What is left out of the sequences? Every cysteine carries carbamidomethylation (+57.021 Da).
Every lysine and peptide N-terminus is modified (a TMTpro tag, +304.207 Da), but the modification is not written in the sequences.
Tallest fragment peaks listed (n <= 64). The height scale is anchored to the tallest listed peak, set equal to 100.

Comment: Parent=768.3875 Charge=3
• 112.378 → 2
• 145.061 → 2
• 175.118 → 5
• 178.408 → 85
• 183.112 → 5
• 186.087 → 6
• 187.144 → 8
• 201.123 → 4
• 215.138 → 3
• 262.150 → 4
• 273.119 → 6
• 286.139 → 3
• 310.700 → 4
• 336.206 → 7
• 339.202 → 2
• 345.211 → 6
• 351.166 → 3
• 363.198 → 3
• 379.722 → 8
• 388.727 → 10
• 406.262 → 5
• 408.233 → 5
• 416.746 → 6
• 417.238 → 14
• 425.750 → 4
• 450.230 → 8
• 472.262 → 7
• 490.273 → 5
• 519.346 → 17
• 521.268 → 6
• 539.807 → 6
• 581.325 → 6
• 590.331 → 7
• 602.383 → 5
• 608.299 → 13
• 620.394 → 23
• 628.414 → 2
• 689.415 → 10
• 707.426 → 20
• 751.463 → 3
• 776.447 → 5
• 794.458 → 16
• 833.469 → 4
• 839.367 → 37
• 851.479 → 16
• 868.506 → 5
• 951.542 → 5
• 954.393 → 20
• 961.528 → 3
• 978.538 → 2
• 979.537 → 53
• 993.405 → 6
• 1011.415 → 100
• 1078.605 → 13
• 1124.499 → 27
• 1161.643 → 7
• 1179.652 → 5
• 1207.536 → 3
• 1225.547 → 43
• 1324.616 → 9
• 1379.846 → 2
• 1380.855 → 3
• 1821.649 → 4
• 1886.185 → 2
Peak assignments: 175.118 = y1 | 262.150 = y2 | 363.198 = y3 | 450.230 = y4 | 521.268 = y5 | 608.299 = y6 | 839.367 = y8 | 954.393 = y9 | 1011.415 = y10 | 1124.499 = y11 | 1225.547 = y12 | 1324.616 = y13 | 406.262 = b1 | 519.346 = b2 | 620.394 = b3 | 707.426 = b4 | 794.458 = b5 | 851.479 = b6 | 979.537 = b7 | 1078.605 = b8 | 1179.652 = b9 | 993.405 = y10-H2O | 1207.536 = y12-H2O | 602.383 = b3-H2O | 689.415 = b4-H2O | 776.447 = b5-H2O | 833.469 = b6-H2O | 961.528 = b7-H2O | 1161.643 = b9-H2O | 951.542 = a7 | 145.061 = int. SG | 183.112 = int. VT-H2O | 186.087 = int. GQ | 187.144 = int. LT-CO | 201.123 = int. VT | 215.138 = int. LT | 273.119 = int. SGQ | 286.139 = int. LGD
Peptide call: TLTSSGQVTLGDACSASTSR
Confidence: 0.99
Mods: only the fixed ones
Calculated mass: 2302.1395 Da
Bond coverage: 18 of 19
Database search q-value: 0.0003
Protein's organism: Homo sapiens
Measured neutral mass: 2302.141 Da

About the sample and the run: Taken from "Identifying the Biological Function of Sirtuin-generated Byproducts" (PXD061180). Organism of origin: Homo sapiens. Sample conditions: strain: HCT116; material: cell lysate; extract: soluble fraction after 48-58 °C heat gradient; multiplexed treatments: water control, O-acetyl-ADP-ribose, ADP-ribose, nicotinamide, NAD, AMP (1 mM each). Proteins were digested with trypsin. The peptide ions were fragmented by HCD; the mass spectrometer was Orbitrap Fusion Lumos.